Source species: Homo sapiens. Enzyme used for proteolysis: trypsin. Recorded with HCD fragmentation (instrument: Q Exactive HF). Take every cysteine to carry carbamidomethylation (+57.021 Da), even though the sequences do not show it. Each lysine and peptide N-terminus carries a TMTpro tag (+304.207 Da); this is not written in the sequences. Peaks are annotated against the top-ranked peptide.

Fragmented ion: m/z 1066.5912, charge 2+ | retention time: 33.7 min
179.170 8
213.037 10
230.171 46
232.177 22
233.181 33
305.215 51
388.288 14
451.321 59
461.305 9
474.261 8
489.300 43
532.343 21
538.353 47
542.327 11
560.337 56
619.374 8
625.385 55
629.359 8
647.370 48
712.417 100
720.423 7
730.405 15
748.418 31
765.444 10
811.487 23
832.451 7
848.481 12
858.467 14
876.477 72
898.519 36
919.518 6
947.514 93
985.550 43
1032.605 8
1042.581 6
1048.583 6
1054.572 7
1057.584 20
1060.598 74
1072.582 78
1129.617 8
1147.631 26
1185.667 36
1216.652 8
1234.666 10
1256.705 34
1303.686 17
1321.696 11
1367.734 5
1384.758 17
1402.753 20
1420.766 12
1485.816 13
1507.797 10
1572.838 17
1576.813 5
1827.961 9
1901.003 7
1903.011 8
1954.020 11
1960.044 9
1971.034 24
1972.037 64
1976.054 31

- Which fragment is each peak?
  305.22	cleaved tag
451.32	y1
461.31	a2
489.30	b2
532.34	a3
538.35	y2
542.33	b3-H2O
560.34	b3
619.37	a4
625.39	y3
629.36	b4-H2O
647.37	b4
712.42	y4
720.42	a5
730.41	b5-H2O
748.42	b5
811.49	y5
848.48	a6
858.47	b6-H2O
876.48	b6
898.52	y6
919.52	a7
947.51	b7
985.55	y7
1032.61	a8
1042.58	b8-H2O
1054.57	y8-H2O
1057.58	prec-H2O²⁺
1060.60	b8
1072.58	y8
1129.62	b9-H2O
1147.63	b9
1185.67	y9
1216.65	b10-H2O
1234.67	b10
1256.71	y10
1303.69	b11-H2O
1321.70	b11
1367.73	y11-NH3
1384.76	y11
1402.75	b12-H2O
1420.77	b12
1485.82	y12
1507.80	b13
1572.84	y13
1576.81	b14-H2O

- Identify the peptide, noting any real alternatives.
  PSASTQALSSSVSSSK [99%]

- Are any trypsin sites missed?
  Missed sites: 0.

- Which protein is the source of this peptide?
  DNA damage-binding protein 1 (DDB1, Q16531), residues 754 to 769.

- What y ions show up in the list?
  y1, y2, y3, y4, y5, y6, y7, y8, y9, y10, y11, y12 and y13.

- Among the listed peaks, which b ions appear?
  b2, b3, b4, b5, b6, b7, b8, b9, b10, b11, b12 and b13.